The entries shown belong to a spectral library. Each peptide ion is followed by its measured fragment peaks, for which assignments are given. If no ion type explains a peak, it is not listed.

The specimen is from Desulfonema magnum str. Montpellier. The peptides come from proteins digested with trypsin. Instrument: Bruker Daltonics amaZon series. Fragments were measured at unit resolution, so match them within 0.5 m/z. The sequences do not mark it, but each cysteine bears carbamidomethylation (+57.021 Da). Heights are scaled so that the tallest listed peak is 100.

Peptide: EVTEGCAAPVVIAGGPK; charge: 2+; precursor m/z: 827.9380
(429.35 25) y5
(431.41 5) a4
(542.42 17) y6
(641.47 8) y7
(658.27 13) b6-18
(663.60 6) y14(2+)
(676.27 6) b6
(713.85 62) y15(2+)
(729.31 29) b7-18
(747.36 70) b7
(800.38 42) b8-18
(818.42 92) b8
(837.59 57) y9
(908.64 100) y10
(979.69 37) y11
(997.46 27) b10-17
(1113.53 6) b11
(1196.80 19) y13
(1279.76 6) b13-18
Confidence: 0.99

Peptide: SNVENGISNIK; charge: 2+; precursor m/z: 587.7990
(430.32 16) b4
(461.36 53) y4
(487.26 32) y9(2+)
(535.36 52) y10-18(2+)
(578.81 100) prec-18(2+)
(631.42 28) y6
(714.42 28) b7
(745.52 11) y7
(857.61 14) y8-17
(874.58 71) y8
(915.48 21) b9
(973.62 22) y9
Confidence: 0.99

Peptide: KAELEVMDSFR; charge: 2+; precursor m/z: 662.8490
(175.01 20) y1
(409.23 100) y3
(524.15 19) y4
(571.29 9) b5
(754.53 20) y6
(755.63 10) y6 13C
(883.46 54) y7
(916.52 69) b8
(996.61 14) y8
(1107.61 11) y9-18
(1125.63 20) y9
Confidence: 0.99

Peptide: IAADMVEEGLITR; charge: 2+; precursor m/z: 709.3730
(371.26 23) b4
(389.26 43) y3
(474.22 12) a5
(502.45 40) y4
(601.34 28) b6
(617.26 13) y11(2+)
(643.94 12) y12-18(2+)
(653.01 12) y12(2+)
(688.42 38) y6
(700.41 66) prec-18(2+)
(817.48 100) y7
(859.39 23) b8
(916.52 37) y8
(1029.54 25) b10
(1142.68 26) b11
(1143.78 14) b11 13C
Confidence: 0.99

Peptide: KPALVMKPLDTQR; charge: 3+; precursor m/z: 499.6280
(404.33 7) y3
(457.11 19) y12(3+)
(490.14 2) b9(2+)
(494.06 100) prec-18(3+)
(509.42 4) b5
(519.28 4) y4
(600.86 6) y10(2+)
(636.35 5) y11(2+)
(640.49 7) b6
(684.74 53) y12(2+)
(729.34 35) y6
(768.46 5) b7
Confidence: 0.99